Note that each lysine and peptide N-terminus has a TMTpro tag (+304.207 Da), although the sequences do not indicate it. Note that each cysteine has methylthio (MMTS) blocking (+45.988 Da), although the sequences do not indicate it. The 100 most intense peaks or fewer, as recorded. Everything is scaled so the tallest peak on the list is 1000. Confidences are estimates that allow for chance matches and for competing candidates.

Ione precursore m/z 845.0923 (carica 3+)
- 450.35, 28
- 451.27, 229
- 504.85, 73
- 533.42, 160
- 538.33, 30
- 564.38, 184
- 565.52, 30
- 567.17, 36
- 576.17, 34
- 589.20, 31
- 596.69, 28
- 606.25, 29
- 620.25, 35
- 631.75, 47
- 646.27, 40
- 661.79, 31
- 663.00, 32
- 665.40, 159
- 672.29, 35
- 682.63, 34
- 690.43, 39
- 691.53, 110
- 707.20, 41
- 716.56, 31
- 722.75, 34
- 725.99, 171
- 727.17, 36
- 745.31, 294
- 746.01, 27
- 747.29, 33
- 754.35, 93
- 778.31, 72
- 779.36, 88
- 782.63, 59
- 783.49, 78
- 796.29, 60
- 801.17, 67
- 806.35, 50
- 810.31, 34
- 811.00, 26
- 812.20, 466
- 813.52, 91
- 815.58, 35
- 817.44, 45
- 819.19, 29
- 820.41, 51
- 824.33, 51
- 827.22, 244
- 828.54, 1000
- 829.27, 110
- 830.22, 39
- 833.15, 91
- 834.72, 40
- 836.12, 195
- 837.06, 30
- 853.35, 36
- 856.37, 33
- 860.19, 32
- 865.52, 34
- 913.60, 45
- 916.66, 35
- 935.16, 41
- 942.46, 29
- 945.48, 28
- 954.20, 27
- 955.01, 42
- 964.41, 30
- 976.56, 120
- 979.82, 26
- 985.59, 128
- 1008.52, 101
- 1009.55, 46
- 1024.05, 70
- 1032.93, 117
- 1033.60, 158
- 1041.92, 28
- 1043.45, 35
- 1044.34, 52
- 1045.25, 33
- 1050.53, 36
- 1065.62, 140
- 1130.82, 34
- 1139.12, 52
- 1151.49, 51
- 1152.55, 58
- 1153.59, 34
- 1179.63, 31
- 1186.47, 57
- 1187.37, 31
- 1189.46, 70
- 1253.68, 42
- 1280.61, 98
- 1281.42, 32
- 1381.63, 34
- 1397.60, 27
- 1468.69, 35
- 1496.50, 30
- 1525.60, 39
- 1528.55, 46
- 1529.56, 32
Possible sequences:
1) EGESASNATETSGPDMTIK (prob. 0.99)
Monoisotopic mass: 2532.2511 Da; Precursor error: +1.6 ppm; Intensity explained: 37%; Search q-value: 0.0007; Organism: Homo sapiens; Neutral mass: 2532.255 Da; Order not shown by the fragments: E1-E3, S4-S6, N7-T9, D15-M16
Matched peaks:
- 451.27: y1
- 533.42: y7++
- 564.38: y2
- 565.52: y2 iso1
- 620.25: b3
- 665.40: y3
- 691.53: b11++
- 725.99: b12-H2O++
- 754.35: b13-H2O++
- 779.36: y4-NH3
- 812.20: b14++
- 865.52: b6
- 976.56: b17-H2O++
- 985.59: b17++
- 1008.52: y6
- 1009.55: y6 iso1
- 1032.93: b18-H2O++
- 1065.62: y7
- 1151.49: b9
- 1152.55: y8
- 1153.59: y8 iso1
- 1253.68: y9
- 1280.61: b10
- 1281.42: b10 iso1
- 1381.63: b11
- 1468.69: b12
- 1525.60: b13

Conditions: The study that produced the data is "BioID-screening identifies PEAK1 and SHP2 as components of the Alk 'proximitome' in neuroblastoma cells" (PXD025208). This one is from Homo sapiens. The sample: strain: neuroblastoma cell line expressing inducible ALK-BirA*; material: cells; extract: streptavidin pull-down of biotinylated proteins. The digestion used trypsin. MS/MS on Orbitrap Fusion Lumos, fragmentation by CID. Fragment tolerance: 0.5 m/z.